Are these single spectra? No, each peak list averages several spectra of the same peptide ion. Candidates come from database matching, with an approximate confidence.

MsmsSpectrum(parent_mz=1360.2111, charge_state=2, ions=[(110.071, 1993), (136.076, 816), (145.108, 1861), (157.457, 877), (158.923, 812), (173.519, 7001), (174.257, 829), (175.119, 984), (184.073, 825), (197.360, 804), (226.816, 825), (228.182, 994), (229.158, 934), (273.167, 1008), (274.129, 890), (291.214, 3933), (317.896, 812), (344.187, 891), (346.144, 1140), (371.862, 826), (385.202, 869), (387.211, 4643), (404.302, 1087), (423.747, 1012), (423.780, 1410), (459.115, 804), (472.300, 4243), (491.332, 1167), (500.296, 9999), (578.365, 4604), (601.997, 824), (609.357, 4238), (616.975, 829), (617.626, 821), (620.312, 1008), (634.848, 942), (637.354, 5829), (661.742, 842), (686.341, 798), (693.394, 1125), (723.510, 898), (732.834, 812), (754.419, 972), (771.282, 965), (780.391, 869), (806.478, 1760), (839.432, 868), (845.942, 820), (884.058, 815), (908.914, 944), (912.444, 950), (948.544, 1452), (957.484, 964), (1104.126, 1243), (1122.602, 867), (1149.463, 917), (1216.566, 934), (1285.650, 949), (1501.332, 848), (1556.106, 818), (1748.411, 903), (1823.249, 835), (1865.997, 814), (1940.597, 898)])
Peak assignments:
y1: 291.214
y2: 404.302
y3: 491.332
y4: 578.365
y5: 693.394
y6: 806.478
y9: 1122.602
y10: 1285.650
b1: 273.167
b2: 387.211
b3: 500.296
b4: 637.354
b7: 948.544
b15++: 957.484
a3: 472.300
a4: 609.357
imm H: 110.071
imm Y: 136.076
whole tag: 145.108
Candidate: (+144.10)-QNIHPTIIVNC(+57.02)YMNALDSSLK(+144.10) - very strong
Share of listed intensity explained: 53%; Stretches of unproven order: P5-I7, I8-C11, M13-A15

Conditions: The sample is from Plasmodium falciparum. Tandem mass spectra were obtained by HCD.